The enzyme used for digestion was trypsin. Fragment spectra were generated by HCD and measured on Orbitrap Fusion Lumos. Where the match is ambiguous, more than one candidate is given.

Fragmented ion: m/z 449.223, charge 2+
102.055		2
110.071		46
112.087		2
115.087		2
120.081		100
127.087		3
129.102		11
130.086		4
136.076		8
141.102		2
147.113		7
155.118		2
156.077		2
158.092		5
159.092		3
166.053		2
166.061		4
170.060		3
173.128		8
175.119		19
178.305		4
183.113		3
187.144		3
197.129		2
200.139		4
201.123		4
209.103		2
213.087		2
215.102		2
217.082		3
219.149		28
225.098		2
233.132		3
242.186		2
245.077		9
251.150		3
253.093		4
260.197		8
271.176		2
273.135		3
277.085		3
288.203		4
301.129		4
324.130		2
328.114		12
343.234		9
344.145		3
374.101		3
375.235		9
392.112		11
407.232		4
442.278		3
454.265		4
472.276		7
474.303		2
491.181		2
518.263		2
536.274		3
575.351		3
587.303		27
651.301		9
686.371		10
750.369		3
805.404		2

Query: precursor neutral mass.
896.431 Da [(m/z − 1.00728) × 2].

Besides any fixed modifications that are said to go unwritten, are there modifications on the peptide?
Yes. Modification list: oxidation on M5.

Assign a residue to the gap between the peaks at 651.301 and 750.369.
A residue mass of 99.068, that of valine (V), matches the observed gap of 99.068.

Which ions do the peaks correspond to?
Imm-E at 102.06 | Imm-F at 120.08 | y1-H2O at 129.10 | y1-NH3 at 130.09 | y1 at 147.11 | a2 at 219.15 | y2-H2O at 242.19 | y2 at 260.20 | y3-CH4SO at 343.23 | int VDE at 344.15 | int DEM[Oxidation]-H2O at 374.10 | int DEM[Oxidation] at 392.11 | y3 at 407.23 | y4-CH4SO at 472.28 | int VDEM[Oxidation] at 491.18 | y4-H2O at 518.26 | y4 at 536.27 | y5-CH4SO at 587.30 | y5 at 651.30 | y6-CH4SO at 686.37 | y6 at 750.37

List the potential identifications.
FVDEM[Oxidation]LK (0.99)

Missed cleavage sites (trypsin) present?
None present.

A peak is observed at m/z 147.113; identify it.
The peak at m/z 147.113 belongs to y1, i.e. the last residue (K), charge 1+.

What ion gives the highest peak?
The signal at m/z 120.081 is annotated Imm-F: the immonium ion of phenylalanine.

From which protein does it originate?
Transferrin-like domain-containing protein (O3P69_000894, A0AAW0UVA1), residues 1354 to 1360.